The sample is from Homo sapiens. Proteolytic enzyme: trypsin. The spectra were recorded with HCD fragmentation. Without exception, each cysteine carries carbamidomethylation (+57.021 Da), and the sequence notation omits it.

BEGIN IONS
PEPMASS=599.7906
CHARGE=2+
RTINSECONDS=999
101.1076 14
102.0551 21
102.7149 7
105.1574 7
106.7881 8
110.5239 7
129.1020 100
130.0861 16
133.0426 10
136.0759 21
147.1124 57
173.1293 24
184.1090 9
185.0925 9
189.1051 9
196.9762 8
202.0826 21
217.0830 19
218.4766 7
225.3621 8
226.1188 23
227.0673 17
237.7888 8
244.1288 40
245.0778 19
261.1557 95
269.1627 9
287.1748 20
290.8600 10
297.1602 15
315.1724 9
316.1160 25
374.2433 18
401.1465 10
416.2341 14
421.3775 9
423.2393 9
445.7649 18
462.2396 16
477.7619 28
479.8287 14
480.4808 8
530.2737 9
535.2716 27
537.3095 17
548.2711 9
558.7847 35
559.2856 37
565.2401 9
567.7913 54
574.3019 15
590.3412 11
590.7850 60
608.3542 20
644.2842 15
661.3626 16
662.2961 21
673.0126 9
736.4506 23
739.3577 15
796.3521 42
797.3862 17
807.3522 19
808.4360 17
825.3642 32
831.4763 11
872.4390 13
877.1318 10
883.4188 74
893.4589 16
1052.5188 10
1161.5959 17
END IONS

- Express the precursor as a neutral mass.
  The calculation (m/z − 1.00728) × 2 returns 1197.567 Da.

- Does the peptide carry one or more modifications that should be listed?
  Yes, the peptide bears oxidation on M4.

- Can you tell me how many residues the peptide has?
  10 amino acid residues.

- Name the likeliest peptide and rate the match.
  EDAM[Oxidation]KAYINK (confidence 0.99)

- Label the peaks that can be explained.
  imm(K)	101.1076
a1	102.0551
y1-H2O	129.1020
y1-NH3	130.0861
imm(Y)	136.0759
y1	147.1124
a2	217.0830
b2-H2O	227.0673
y2-NH3	244.1288
b2	245.0778
y2	261.1557
b3	316.1160
y3	374.2433
internal AYIN	462.2396
y8 2+	477.7619
y9 2+	535.2716
y4	537.3095
precursor-H2O 2+	590.7850
y5	608.3542
b6-H2O	644.2842
b6	662.2961
y6	736.4506
b7-H2O	807.3522
b7	825.3642
y9-NH3	1052.5188

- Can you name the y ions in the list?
  y1, y2, y3, y4, y5, y6, y8 and y9.

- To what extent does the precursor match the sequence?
  The m/z calculates to 599.7923, so the error is -2.8 ppm.

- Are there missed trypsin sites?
  1, namely after K5.